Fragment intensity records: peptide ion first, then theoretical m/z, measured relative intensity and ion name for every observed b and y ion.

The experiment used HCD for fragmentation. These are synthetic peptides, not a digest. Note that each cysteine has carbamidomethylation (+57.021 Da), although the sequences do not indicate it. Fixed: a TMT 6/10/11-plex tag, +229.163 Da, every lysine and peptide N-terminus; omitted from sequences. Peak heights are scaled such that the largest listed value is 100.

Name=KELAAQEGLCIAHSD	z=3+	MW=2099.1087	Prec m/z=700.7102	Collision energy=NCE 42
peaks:
- {134.045, 3} "y1"
- {221.077, 3} "y2"
- {294.218, 6} "b1²⁺"
- {358.136, 23} "y3"
- {358.739, 39} "b2²⁺"
- {415.281, 24} "b3²⁺"
- {429.173, 4} "y4"
- {450.800, 42} "b4²⁺"
- {486.318, 40} "b5²⁺"
- {550.347, 51} "b6²⁺"
- {587.428, 9} "b1"
- {614.869, 37} "b7²⁺"
- {643.379, 100} "b8²⁺"
- {699.922, 15} "b9²⁺"
- {716.471, 10} "b2"
- {779.937, 3} "b10²⁺"
- {829.555, 7} "b3"
- {900.592, 10} "b4"
- {971.629, 9} "b5"
- {1099.688, 4} "b6"
- {1228.730, 2} "b7"
- {1285.752, 4} "b8"

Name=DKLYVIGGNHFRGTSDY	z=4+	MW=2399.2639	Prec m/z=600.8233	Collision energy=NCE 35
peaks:
- {182.081, 56} "y1"
- {297.108, 13} "y2"
- {345.197, 11} "b1"
- {351.731, 8} "b2²⁺"
- {408.273, 25} "b3²⁺"
- {489.805, 89} "b4²⁺"
- {491.723, 18} "y8²⁺"
- {519.305, 9} "b10³⁺"
- {539.339, 100} "b5²⁺"
- {548.744, 2} "y9²⁺"
- {568.328, 4} "b11³⁺"
- {595.881, 29} "b6²⁺"
- {605.765, 3} "y11²⁺"
- {620.361, 5} "b12³⁺"
- {624.392, 20} "b7²⁺"
- {639.368, 3} "b13³⁺"
- {652.903, 31} "b8²⁺"
- {673.051, 6} "b14³⁺"
- {698.310, 11} "y6"
- {702.062, 11} "b15³⁺"
- {709.924, 48} "b9²⁺"
- {740.404, 76} "b16³⁺"
- {778.453, 3} "b10²⁺"
- {845.379, 29} "y7"
- {851.988, 2} "b11²⁺"
- {978.602, 3} "b4"
- {982.438, 5} "y8"
- {1077.671, 3} "b5"
- {1210.524, 6} "y11"

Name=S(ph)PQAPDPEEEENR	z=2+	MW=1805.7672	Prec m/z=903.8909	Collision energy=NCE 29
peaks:
- {175.119, 4} "y1"
- {289.162, 10} "y2"
- {397.169, 57} "b1"
- {418.204, 4} "y3"
- {547.247, 5} "y4"
- {622.280, 8} "b3"
- {676.290, 6} "y5"
- {693.317, 20} "b4"
- {705.810, 2} "y12²⁺"
- {902.385, 100} "y7"
- {905.397, 40} "b6"
- {1017.412, 1} "y8"
- {1114.465, 17} "y9"
- {1131.492, 2} "b8"
- {1185.502, 5} "y10"
- {1260.535, 1} "b9"
- {1410.613, 27} "y12"

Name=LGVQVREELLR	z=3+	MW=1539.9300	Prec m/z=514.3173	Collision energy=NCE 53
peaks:
- {175.119, 79} "y1"
- {288.203, 8} "y2"
- {343.254, 43} "b1"
- {400.276, 100} "b2"
- {401.287, 24} "y3"
- {441.790, 7} "b6²⁺"
- {499.344, 35} "b3"
- {506.311, 2} "b7²⁺"
- {530.330, 8} "y4"
- {570.832, 2} "b8²⁺"
- {571.338, 1} "y9²⁺"
- {627.403, 19} "b4"
- {659.372, 8} "y5"
- {726.471, 4} "b5"